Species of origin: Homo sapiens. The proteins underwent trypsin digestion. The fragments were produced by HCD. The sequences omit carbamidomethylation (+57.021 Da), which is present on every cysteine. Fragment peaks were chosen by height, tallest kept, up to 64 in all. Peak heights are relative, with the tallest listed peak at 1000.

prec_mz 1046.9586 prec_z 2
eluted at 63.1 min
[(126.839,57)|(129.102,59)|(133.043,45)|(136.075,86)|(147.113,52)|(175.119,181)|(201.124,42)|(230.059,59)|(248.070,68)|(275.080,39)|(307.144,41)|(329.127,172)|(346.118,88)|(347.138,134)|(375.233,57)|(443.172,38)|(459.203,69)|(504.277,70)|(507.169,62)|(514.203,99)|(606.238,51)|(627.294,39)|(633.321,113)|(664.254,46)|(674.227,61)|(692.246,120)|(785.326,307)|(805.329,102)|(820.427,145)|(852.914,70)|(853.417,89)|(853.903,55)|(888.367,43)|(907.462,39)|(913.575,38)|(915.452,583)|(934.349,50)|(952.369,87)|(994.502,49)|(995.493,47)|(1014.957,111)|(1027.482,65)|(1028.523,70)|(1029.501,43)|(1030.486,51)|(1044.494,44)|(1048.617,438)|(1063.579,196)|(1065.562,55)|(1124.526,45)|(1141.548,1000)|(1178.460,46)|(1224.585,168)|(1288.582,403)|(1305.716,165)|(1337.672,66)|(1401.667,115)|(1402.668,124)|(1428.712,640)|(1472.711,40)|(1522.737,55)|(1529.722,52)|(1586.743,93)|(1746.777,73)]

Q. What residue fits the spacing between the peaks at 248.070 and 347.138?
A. The gap is 99.068, which matches valine (V), residue mass 99.068.

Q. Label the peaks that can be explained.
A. y1 (175.119), y3 (375.233), y4 (504.277), y5 (633.321), y8 (915.452), y9 (1044.494), y10 (1141.548), y11 (1288.582), y12 (1401.667), y13 (1472.711), y14 (1529.722), y15 (1586.743), y16 (1746.777), b2 (248.070), b3 (347.138), b4 (507.169), b7 (692.246), b8 (805.329), b9 (952.369), b11 (1178.460), y10-NH3 (1124.526), y11-CH4SO (1224.585), y12-CH4SO (1337.672), b2-H2O (230.059), b3-H2O (329.127), b9-CH4SO (888.367), b9-H2O (934.349), a1 (133.043), a7 (664.254), parent-CH4SO++ (1014.957), internal TV (201.124), internal CGG (275.080), internal CGGA (346.118), y12 isotope (1402.668)

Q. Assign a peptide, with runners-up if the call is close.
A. CSVCGGAIM[Oxidation]PEPGQEETVR
Probability: 0.99

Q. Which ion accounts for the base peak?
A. Identity of m/z 1141.548: y10 - the last 10 residues (PEPGQEETVR), charge 1+.

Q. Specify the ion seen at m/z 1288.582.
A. m/z 1288.582 is due to y11, that is, the last 11 residues (MPEPGQEETVR), charge 1+.